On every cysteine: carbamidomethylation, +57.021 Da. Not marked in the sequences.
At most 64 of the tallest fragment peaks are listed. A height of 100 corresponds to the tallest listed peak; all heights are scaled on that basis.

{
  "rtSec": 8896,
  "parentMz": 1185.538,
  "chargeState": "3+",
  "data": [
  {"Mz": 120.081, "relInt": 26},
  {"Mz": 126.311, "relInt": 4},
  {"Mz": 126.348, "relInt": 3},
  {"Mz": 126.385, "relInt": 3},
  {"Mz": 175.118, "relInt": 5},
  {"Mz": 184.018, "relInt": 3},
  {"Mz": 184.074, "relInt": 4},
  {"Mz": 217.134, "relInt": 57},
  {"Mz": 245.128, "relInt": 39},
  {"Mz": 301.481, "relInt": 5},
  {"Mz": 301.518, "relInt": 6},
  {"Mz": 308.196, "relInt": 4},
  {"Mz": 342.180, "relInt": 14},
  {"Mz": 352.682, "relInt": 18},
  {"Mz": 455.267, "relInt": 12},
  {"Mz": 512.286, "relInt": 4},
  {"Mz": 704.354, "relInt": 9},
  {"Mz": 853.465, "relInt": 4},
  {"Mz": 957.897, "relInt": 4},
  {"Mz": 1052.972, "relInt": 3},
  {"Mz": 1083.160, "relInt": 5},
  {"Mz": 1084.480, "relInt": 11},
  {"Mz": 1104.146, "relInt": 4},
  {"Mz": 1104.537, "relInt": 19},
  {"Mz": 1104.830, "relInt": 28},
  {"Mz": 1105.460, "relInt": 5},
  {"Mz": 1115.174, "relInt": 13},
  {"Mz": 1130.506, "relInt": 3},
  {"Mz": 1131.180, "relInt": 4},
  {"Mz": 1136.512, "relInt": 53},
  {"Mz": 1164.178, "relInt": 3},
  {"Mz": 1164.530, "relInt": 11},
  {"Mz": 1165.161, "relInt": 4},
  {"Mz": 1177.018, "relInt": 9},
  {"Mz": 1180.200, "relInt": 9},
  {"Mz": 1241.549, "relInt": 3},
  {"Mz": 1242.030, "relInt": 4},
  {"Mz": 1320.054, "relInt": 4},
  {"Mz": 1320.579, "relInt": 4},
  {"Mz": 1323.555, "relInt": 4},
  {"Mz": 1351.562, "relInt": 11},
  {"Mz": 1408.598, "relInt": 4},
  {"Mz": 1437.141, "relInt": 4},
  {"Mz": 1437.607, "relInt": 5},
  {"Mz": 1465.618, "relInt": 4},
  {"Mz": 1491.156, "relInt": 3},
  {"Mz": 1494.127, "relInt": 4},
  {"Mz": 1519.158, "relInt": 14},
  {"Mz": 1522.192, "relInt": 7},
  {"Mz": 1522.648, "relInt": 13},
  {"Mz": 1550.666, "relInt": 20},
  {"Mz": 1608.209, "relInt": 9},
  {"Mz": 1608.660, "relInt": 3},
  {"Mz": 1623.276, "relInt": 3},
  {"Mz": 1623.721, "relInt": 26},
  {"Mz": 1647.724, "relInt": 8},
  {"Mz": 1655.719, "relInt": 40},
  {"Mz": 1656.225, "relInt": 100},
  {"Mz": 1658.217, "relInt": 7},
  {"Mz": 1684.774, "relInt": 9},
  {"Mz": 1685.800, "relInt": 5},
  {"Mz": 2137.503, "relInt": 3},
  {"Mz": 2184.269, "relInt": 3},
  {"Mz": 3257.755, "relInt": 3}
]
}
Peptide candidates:
1) FPPLGGGGGIGYEANPGVGQAAMSGSMMGSDM[+15.9949]RPER (0.85)
Modified residues: oxidation on M32
Molecular formula: C148H232N44O50S4
Explained intensity: 60%
Precursor neutral mass: 3553.592 Da
Residues the ladder does not order: G6-I10, G11-Y12, A14-N15, P16-V18, G19-D31, M32-E35
Fragment annotation: 120.08 F immonium, 175.12 y1, 217.13 a2, 245.13 b2, 308.20 int PPL, 342.18 b3, 352.68 y5^2, 455.27 b4, 512.29 b5, 704.35 y5, 853.47 b10, 957.90 y18^2, 1084.48 y21^2, 1136.51 y35^3, 1177.02 y23^2, 1241.55 y24^2, 1351.56 y26^2, 1550.67 y32^2, 1655.72 y34^2, 1656.23 y34^2 M+1

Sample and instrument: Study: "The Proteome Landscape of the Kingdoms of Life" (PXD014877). The sample was digested using trypsin. The instrument in this experiment was Q Exactive; ions were fragmented by HCD.